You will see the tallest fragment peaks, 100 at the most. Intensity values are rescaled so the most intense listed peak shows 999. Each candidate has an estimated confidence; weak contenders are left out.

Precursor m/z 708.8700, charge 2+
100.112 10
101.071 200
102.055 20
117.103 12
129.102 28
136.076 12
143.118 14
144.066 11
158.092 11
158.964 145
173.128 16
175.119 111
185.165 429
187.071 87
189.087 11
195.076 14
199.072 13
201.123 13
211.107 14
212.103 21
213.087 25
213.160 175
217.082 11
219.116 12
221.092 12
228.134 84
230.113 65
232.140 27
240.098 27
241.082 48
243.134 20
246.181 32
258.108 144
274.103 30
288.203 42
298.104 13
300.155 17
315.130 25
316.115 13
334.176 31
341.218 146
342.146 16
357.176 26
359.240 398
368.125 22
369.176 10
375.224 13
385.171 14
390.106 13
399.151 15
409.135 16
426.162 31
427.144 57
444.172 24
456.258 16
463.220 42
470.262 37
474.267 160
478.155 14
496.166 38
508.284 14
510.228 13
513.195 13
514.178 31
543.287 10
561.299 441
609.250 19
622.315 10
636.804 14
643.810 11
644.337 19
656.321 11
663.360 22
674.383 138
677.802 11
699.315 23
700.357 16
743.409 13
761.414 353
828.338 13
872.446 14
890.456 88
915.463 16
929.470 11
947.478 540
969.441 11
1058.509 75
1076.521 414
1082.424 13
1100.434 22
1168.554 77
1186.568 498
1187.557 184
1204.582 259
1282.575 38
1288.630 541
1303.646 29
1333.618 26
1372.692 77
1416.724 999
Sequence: IVQEGESISN(deam)AIR 98%
Mods: deamidation on N10
Monoisotopic mass: 1415.7256 Da
Explained intensity: 78%
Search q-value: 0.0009
Source protein: Uncharacterized protein (NCAV_0134, A0A2K5ANW8)
Location: 84-96
Interpreted peaks:
m/z 101.07: imm. Q
m/z 102.06: imm. E
m/z 158.09: y1-NH3
m/z 173.13: int SI-CO
m/z 175.12: y1
m/z 185.17: a2
m/z 187.07: int EG
m/z 189.09: int ES-CO
m/z 199.07: int ES-H2O
m/z 201.12: int SI
m/z 213.16: b2
m/z 217.08: int ES
m/z 228.13: int VQ
m/z 230.11: int QE-CO
m/z 240.10: int QE-H2O
m/z 258.11: int QE
m/z 274.10: int GES
m/z 288.20: y2
m/z 298.10: int EGE-H2O
m/z 300.16: int N(deam)AI
m/z 315.13: int QEG
m/z 316.12: int EGE
m/z 341.22: b3
m/z 357.18: int VQE
m/z 359.24: y3
m/z 444.17: int QEGE
m/z 456.26: y4-H2O
m/z 470.26: b4
m/z 474.27: y4
m/z 543.29: y5-H2O
m/z 561.30: y5
m/z 643.81: y12-NH3 2+
m/z 656.32: b6
m/z 674.38: y6
m/z 700.36: parent-NH3 2+
m/z 743.41: y7-H2O
m/z 761.41: y7
m/z 872.45: y8-H2O
m/z 890.46: y8
m/z 929.47: y9-H2O
m/z 947.48: y9
m/z 1058.51: b10
m/z 1076.52: y10
m/z 1186.57: y11-H2O
m/z 1187.56: y11-NH3
m/z 1204.58: y11
m/z 1303.65: y12
m/z 1416.72: parent

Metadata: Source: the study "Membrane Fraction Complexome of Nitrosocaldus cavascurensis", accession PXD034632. Species sampled: Candidatus Nitrosocaldus cavascurensis. Sample conditions: material: cell membrane fraction; medium: freshwater medium with 1 mM ammonium chloride and 1 mM pyruvate; setting: bioreactor batch culture at 68 °C, pH 7.0; extract: n-dodecyl-beta-D-maltoside solubilized membrane proteins, blue-native PAGE gel bands. Proteolysis was carried out with trypsin. MS/MS acquired on Q Exactive HF. Fragment peaks have been charge-reduced to 1+ wherever their charge could be determined.